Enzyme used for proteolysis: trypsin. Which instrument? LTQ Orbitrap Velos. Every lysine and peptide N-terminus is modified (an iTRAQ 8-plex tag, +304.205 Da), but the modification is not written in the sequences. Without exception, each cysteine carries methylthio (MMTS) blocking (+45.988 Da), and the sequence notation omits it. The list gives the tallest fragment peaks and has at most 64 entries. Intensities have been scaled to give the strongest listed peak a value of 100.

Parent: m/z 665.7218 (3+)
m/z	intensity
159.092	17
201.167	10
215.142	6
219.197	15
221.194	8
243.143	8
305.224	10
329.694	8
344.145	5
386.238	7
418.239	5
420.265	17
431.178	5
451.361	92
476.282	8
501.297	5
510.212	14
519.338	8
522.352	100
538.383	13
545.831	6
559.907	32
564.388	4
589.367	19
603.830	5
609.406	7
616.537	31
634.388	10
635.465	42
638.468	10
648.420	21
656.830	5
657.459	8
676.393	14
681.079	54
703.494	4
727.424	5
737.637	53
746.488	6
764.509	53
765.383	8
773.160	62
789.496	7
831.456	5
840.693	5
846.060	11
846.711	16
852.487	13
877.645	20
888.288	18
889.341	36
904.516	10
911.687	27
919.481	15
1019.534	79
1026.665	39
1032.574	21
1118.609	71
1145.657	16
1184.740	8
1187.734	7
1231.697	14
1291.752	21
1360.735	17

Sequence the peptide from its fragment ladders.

Precursor neutral mass is 1994.144 Da (m/z 665.7218, charge state 3+).

Starting from a proton (1.007), the b series reads from the N-terminus:
b2 476.282: +475.275 = a gap (could be G + N, after taking off the terminal +304.21, in either order)
b3 589.367: +113.085 = L/I
b4 676.393: +87.026 = S
b5 789.496: +113.103 = L/I
b6 904.516: +115.020 = D
b7 1019.534: +115.018 = D
b8 1118.609: +99.075 = V
b9 1231.697: +113.088 = L/I
b10 1360.735: +129.038 = E
From the last b ion to the whole peptide (MH+, less water): 616.41 = an unassigned stretch

So far the sequence reads (475.275 Da)LSLDDVLE(616.41 Da), with masses in place of the unread parts. Any L could be I.

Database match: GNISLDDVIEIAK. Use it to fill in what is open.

Gap 475.275 -> (itraq8)-GN (475.270)
Gap 616.41 -> IAK(itraq8) (616.422)
Peptide mass: 1994.151 Da (calculated).

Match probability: 0.99
Fragment ions:
344.145 internal-LDD
431.178 internal-SLDD
476.282 b2
522.352 y2
589.367 b3
635.465 y3
676.393 b4
746.488 y4-H2O
764.509 y4
789.496 b5
904.516 b6
1019.534 b7
1118.609 b8
1231.697 b9
1360.735 b10